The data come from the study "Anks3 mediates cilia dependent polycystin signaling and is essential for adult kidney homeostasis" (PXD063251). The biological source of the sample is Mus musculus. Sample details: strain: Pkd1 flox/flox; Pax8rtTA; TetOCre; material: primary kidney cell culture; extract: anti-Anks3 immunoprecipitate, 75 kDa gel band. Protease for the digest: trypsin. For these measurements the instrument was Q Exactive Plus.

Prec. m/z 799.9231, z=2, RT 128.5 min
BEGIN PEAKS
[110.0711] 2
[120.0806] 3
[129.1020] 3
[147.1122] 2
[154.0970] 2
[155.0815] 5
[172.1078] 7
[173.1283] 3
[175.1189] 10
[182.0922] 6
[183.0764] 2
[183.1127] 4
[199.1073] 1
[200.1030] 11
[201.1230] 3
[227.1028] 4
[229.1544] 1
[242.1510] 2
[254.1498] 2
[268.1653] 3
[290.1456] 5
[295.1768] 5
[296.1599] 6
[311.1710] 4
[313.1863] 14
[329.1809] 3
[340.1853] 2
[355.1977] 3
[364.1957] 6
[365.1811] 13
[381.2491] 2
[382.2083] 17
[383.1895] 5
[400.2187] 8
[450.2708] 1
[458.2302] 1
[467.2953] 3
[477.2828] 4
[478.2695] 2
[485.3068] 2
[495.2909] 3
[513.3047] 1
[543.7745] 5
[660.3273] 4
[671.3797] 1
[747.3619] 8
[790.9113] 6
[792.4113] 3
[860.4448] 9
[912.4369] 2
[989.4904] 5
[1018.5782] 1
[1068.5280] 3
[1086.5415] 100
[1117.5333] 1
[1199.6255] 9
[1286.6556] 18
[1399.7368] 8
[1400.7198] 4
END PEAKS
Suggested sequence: QALSLPELSGALEDR (near certain, 99%)
Formula: C68H115N19O25
Monoisotopic mass: 1597.8312 Da
Precursor mass error: +0.3 ppm
Share of listed intensity explained: 84%
Bond coverage: 10 of 14
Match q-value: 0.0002
Protein's organism: Mus musculus
Specificity: one end was not made by the enzyme
Stretches of unproven order: Q1-A2, G10-E13
Ion assignments: 175.1189: y1 | 290.1456: y2 | 660.3273: y6 | 747.3619: y7 | 860.4448: y8 | 989.4904: y9 | 1086.5415: y10 | 543.7745: y10^2 | 1199.6255: y11 | 1286.6556: y12 | 1399.7368: y13 | 200.1030: b2 | 313.1863: b3 | 400.2187: b4 | 513.3047: b5 | 365.1811: y7-18^2 | 1068.5280: y10-18 | 182.0922: b2-18 | 183.0764: b2-17 | 295.1768: b3-18 | 296.1599: b3-17 | 382.2083: b4-18 | 383.1895: b4-17 | 495.2909: b5-18 | 172.1078: a2 | 485.3068: a5 | 790.9113: prec-18^2 | 173.1283: int. LS-28 | 183.1127: int. LS-18 | 199.1073: int. PE-28 | 201.1230: int. LS | 227.1028: int. PE | 242.1510: int. GAL | 329.1809: int. LSGA | 340.1853: int. LPE